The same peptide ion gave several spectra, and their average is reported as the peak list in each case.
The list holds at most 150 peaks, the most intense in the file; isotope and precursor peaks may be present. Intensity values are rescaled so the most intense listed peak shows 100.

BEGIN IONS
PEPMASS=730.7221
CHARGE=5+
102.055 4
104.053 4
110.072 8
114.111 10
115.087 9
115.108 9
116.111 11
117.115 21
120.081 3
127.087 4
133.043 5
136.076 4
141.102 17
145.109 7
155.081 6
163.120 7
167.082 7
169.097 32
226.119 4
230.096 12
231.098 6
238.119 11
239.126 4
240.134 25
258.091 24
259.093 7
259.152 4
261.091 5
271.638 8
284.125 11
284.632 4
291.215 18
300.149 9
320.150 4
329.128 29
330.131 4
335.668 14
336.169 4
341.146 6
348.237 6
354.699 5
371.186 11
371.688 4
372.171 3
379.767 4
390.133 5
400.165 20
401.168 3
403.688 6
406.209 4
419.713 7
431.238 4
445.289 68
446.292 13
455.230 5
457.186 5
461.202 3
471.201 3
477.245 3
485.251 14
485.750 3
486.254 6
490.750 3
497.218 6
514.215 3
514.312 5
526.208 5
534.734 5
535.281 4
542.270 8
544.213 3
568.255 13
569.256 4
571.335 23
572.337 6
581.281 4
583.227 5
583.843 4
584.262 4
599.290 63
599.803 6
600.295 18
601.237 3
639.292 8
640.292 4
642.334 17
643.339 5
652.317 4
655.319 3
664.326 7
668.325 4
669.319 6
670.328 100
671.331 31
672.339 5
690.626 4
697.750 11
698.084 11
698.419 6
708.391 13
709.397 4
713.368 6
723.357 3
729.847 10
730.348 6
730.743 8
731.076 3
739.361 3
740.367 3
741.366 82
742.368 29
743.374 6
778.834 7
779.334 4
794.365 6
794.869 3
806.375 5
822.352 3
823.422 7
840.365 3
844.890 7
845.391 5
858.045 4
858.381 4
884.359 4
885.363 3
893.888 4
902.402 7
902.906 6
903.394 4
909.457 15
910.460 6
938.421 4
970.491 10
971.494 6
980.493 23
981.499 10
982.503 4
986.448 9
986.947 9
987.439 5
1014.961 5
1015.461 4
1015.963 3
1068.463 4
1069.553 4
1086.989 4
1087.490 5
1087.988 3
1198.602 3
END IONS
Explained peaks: y1 = 291.215, y2 = 348.237, y3 = 445.289, y6 = 806.375, y6++ = 403.688, y7++ = 461.202, y8 = 1068.463, y8++ = 534.734, y12++ = 778.834, y17+++ = 690.626, b2 = 259.152, b4 = 485.251, b5 = 542.270, b6 = 599.290, b7 = 670.328, b8 = 741.366, b10 = 909.457, b11 = 980.493, y4-H3PO4 = 514.312, y5-H3PO4 = 571.335, y6-H3PO4 = 708.391, y6-H3PO4++ = 354.699, y7-H3PO4 = 823.422, y8-H3PO4 = 970.491, y9-H3PO4 = 1069.553, y9-H3PO4++ = 535.281, y10-H3PO4 = 1198.602, y10-H3PO4++ = 599.803, y11-H3PO4++ = 664.326, y13-H3PO4++ = 794.365, y14-H3PO4++ = 844.890, y15-H3PO4++ = 902.402, y17-H3PO4++ = 986.448, y18-H3PO4++ = 1014.961, y20-H3PO4++ = 1086.989, b6-H2O = 581.281, b7-H2O = 652.317, b8-H2O = 723.357, a7 = 642.334, a8 = 713.368, int(GP-CO) = 127.087, int(AP-CO) = 141.102, int(GP) = 155.081, int(AP) = 169.097, int(GPA) = 226.119, int(PC(+57.02)-CO) = 230.096, int(TE) = 231.098, int(AAP) = 240.134, int(PC(+57.02)) = 258.091, int(EE) = 259.093, int(EM) = 261.091, int(GPE) = 284.125, int(APC(+57.02)) = 329.128, int(GPEG) = 341.146, int(EME) = 390.133, int(FDH) = 400.165, int(FDHG) = 457.186, int(PAAPC(+57.02)) = 497.218, int(PADTE) = 514.215, int(PC(+57.02)AAGS) = 544.213, int(PAAPC(+57.02)A) = 568.255, immonium E = 102.055, immonium M = 104.053, immonium H = 110.072, immonium F = 120.081, immonium C(cam) = 133.043, cleaved tag = 145.109, reporter ion = 114.111, reporter ion = 115.108, reporter ion = 116.111, reporter ion = 117.115, int(APC(+57.02)) isotope = 330.131, int(FDH) isotope = 401.168, y3 isotope = 446.292, b4 isotope = 486.254, int(PAAPC(+57.02)A) isotope = 569.256, y5-H3PO4 isotope = 572.337, b6 isotope = 600.295, a7 isotope = 643.339, b7 isotope = 671.331, b7 2nd isotope = 672.339, y6-H3PO4 isotope = 709.397, b8 isotope = 742.368, b8 2nd isotope = 743.374, y12++ isotope = 779.334, y13-H3PO4++ isotope = 794.869, y14-H3PO4++ isotope = 845.391, y15-H3PO4++ isotope = 902.906, y15-H3PO4++ 2nd isotope = 903.394, b10 isotope = 910.460, y8-H3PO4 isotope = 971.494, b11 isotope = 981.499, b11 2nd isotope = 982.503, y17-H3PO4++ isotope = 986.947, y17-H3PO4++ 2nd isotope = 987.439, y18-H3PO4++ isotope = 1015.461, y18-H3PO4++ 2nd isotope = 1015.963, y20-H3PO4++ isotope = 1087.490, y20-H3PO4++ 2nd isotope = 1087.988
Top candidate: (+144.10)-GGPEGGAAPAAPC(+57.02)AAGSGPADTEMEEVFDHGS(+79.97)PGK(+144.10)
Confidence in the match: very high, 99%
Modified residues: an iTRAQ 4-plex tag on the N-terminus, carbamidomethylation on C13, phosphorylation on S32 and an iTRAQ 4-plex tag on K35
Molecular formula: C144[13C]6H230N41[15N]2O57PS2
Calculated mass: 3648.5742 Da
Intensity explained: 80%
Cleavages seen: 16 of 34
Protein: SWI/SNF-related matrix-associated actin-dependent regulator of chromatin subfamily A member 5 (Smarca5, Q91ZW3)
Residues: 34-68
Species: Mus musculus
Residues the ladder does not order: G1-G2, P3-E4, P9-A10, P12-G18, P19-E23, M24-V27, H30-S32

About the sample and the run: Sample source (organism): Mus musculus. Precursors were fragmented using HCD.